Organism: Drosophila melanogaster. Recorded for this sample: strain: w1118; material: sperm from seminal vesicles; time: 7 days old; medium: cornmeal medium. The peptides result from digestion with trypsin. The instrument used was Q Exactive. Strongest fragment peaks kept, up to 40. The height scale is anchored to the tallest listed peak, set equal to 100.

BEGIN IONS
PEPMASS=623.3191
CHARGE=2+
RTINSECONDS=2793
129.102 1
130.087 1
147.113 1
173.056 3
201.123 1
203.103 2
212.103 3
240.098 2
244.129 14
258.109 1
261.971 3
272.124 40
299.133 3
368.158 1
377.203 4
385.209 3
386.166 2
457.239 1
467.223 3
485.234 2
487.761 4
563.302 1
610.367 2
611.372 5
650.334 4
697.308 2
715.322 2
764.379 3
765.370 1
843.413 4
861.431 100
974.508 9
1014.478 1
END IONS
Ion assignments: y1-18 129.102; y1-17 130.087; y1 147.113; b2 173.056; internal VT 201.123; internal PN 212.103; a3 244.129; b3 272.124; internal PNS 299.133; y3 377.203; b4 385.209; internal PNSS 386.166; internal PNSSV 485.234; y9^2 487.761; y5 563.302; y6 650.334; y7 764.379; y8-18 843.413; y8 861.431; y9 974.508
Possible peptides:
#1 DGVIPNSSVTEK [confident, 99%]
Monoisotopic mass: 1244.6248 Da
Error: -1.0 ppm
Intensity explained: 88%
Cleavages seen: 8 of 11
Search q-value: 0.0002
Order not fixed by the main ion series: D1-G2, S8-V9, T10-E11